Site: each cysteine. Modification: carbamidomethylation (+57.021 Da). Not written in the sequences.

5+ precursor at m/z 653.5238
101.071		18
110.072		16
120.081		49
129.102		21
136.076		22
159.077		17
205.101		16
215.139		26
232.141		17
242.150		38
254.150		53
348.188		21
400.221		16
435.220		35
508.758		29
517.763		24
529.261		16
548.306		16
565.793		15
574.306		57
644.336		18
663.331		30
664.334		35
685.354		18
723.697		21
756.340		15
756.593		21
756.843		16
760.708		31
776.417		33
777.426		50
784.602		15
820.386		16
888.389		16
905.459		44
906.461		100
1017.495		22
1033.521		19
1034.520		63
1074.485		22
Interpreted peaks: [(120.081, "immonium F"), (723.697, "y19+++"), (685.354, "y18+++"), (101.071, "immonium Q"), (110.072, "immonium H"), (529.261, "y13+++"), (820.386, "b7")]
ID: KTETVCTFQDGALVQHQQWDGKESTITR
Probability: 0.60
Lower-ranked matches: none found
Measured neutral mass: 3262.583 Da
Likely co-fragmented peptide: ASLQELDLSSNK/2 at m/z 652.84, with b2 159.077, y3 348.188, b4 400.221, y4 435.220, y5 548.306, y6 663.331, y7 776.417, y8 905.459, y9 1033.521

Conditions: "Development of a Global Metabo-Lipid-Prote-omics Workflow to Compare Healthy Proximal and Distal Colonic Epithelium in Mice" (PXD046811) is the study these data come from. The specimen is from Mus musculus. Sample details: genotype: wild type; health: healthy. The peptides come from proteins digested with trypsin. Fragment spectra were generated by HCD and measured on Q Exactive HF-X.